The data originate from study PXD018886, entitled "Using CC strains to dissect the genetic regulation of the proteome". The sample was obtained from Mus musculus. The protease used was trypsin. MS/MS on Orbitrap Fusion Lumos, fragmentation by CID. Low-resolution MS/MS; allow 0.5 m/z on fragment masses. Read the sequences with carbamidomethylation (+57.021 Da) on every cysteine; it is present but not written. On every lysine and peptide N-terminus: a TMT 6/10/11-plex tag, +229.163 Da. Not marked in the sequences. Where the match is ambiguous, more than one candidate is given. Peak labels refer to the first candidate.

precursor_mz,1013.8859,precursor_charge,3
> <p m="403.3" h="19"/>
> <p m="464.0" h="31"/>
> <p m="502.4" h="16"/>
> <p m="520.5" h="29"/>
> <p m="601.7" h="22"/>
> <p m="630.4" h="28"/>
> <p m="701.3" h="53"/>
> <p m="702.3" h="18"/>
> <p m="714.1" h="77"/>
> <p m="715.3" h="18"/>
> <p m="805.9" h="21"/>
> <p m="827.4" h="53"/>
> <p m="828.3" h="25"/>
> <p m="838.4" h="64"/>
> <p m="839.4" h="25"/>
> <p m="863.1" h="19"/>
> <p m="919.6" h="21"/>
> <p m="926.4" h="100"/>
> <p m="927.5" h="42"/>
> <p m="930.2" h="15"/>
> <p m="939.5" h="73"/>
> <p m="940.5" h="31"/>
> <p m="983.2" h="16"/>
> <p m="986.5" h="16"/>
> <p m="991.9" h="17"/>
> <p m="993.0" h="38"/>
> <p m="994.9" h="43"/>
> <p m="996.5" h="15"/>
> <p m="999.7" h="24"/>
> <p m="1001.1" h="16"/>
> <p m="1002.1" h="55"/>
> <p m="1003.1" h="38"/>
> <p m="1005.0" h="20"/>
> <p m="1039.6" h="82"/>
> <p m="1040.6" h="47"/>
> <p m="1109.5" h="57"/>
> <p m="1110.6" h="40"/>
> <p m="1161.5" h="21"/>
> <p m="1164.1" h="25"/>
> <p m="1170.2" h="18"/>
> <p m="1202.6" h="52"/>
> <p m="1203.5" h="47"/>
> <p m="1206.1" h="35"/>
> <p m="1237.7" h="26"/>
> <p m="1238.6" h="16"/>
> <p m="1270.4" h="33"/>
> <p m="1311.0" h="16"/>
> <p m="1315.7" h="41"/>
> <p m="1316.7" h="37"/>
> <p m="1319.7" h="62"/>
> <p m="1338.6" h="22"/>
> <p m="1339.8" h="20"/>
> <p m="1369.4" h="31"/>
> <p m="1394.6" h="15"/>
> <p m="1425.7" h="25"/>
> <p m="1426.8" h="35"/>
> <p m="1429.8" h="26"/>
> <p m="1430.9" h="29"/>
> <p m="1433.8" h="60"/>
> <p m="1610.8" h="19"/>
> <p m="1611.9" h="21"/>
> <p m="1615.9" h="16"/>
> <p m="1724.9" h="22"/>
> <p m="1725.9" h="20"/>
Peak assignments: y3 at 403.3, b8^2 at 520.5, y5 at 630.4, y6 at 701.3, y6+i at 702.3, y15^2 at 805.9, b6 at 827.4, b6+i at 828.3, y7 at 838.4, y7+i at 839.4, y16^2 at 863.1, y17^2 at 919.6, b7 at 926.4, b7+i at 927.5, y8 at 939.5, y8+i at 940.5, b17^2 at 994.9, y18^2 at 1001.1, b8 at 1039.6, b8+i at 1040.6, y10 at 1109.5, y10+i at 1110.6, y21^2 at 1164.1, b20^2 at 1170.2, b9 at 1202.6, b9+i at 1203.5, b21^2 at 1206.1, y11 at 1237.7, y11+i at 1238.6, b10 at 1315.7, b10+i at 1316.7, b23^2 at 1319.7, y12 at 1338.6, y12+i at 1339.8, y13 at 1425.7, b11 at 1429.8, y15 at 1610.8, y15+i at 1611.9, y16 at 1724.9, y16+i at 1725.9
Putative peptide: LQAGDLVLYINGQSTQGLTHAQVVER
Confidence: 0.99
Not ruled out: none
Elemental formula: C130[13C]4H220N37[15N]O42
Intensity explained: 68%
Backbone bonds with an ion: 17 of 25
Taxon: Mus musculus
Observed mass: 3038.636 Da
Stretches of unproven order: L1-D5, G12-Q13, Q22-V23, V24-R26